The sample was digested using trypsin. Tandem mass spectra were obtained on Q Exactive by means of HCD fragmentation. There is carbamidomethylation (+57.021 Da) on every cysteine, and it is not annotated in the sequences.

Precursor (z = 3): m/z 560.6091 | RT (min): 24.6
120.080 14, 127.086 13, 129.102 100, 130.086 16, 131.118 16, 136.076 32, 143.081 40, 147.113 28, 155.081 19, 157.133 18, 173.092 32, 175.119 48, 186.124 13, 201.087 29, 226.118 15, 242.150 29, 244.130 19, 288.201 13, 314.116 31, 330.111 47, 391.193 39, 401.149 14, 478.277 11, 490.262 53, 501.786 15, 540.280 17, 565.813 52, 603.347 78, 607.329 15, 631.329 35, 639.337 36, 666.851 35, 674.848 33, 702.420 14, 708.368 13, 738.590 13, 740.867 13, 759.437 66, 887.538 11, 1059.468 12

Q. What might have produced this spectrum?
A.
1) EAM[Oxidation]AMGADKGVLVTDR | high, 95%

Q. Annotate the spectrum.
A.
- 173.092: a2
- 175.119: y1
- 186.124: internal-KG
- 201.087: b2
- 244.130: internal-DK
- 330.111: b3-H2O
- 391.193: y3
- 401.149: b4-H2O
- 490.262: y4
- 501.786: y9 2+
- 565.813: y11 2+
- 603.347: y5
- 631.329: y12 2+
- 666.851: y13 2+
- 702.420: y6
- 759.437: y7
- 887.538: y8
- 1059.468: b11-H2O

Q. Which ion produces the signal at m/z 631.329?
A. The m/z 631.329 peak is y12 2+, meaning the last 12 residues (MGADKGVLVTDR), charge 2+.

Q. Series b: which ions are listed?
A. b2.

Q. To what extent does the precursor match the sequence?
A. The deviation from the calculated m/z of 560.6079 is +2.2 ppm.

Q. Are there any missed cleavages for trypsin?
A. 1 found, after K9.